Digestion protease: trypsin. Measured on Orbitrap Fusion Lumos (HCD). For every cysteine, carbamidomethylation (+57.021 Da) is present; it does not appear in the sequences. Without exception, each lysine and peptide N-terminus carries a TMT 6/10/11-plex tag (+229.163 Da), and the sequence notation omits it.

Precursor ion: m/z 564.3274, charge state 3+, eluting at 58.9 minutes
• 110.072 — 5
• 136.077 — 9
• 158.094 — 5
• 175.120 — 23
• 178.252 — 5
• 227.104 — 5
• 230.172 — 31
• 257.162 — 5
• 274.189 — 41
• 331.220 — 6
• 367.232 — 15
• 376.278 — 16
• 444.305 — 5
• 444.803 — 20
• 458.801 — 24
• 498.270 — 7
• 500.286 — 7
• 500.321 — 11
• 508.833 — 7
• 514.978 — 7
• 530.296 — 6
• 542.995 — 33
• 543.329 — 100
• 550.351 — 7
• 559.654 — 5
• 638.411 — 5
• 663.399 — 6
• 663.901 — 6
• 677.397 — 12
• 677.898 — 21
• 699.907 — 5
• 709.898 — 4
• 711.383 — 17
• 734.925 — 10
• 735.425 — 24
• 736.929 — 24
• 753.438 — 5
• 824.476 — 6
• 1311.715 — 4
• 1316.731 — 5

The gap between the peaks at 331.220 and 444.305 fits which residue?
Here the gap is 113.085, a match for leucine or isoleucine (L/I) with its residue mass of 113.084.

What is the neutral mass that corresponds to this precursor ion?
Taking the proton mass 1.00728 off the m/z and then multiplying by 3 gives 1689.960 Da.

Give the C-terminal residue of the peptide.
Arginine (R)

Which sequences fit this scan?
TLKDM(ox)QPEVR [very strong]

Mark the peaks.
y1-NH3 (158.094), y1 (175.120), tag ion (230.172), y2-NH3 (257.162), y2 (274.189), b1 (331.220), b2 (444.305), b4(2+) (458.801), y4 (500.286), prec-CH4SO(3+) (542.995), y6-CH4SO (711.383)

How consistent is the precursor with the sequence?
The calculated m/z equals 564.3236; accordingly, the error equals +6.8 ppm.